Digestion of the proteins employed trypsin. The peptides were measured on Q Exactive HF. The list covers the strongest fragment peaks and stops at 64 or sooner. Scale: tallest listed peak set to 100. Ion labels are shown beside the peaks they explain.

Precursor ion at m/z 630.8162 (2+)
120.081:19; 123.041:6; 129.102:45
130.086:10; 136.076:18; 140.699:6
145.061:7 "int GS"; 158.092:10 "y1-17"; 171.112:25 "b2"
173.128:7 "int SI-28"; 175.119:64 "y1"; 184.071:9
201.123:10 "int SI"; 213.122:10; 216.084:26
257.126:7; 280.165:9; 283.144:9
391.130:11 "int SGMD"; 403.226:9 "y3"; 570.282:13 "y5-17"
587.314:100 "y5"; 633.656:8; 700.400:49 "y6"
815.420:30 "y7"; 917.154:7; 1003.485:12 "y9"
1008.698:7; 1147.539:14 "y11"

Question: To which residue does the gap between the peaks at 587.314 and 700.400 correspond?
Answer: Taking the difference yields 113.086, in agreement with leucine or isoleucine (L/I), residue mass 113.084.

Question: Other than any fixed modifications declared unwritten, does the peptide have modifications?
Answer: No, there is none to report.

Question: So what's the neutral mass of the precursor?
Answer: M = (m/z − 1.00728) × 2 = 1259.618 Da.

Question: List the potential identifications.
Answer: {"IGSGMDLPSIDR": "confident"}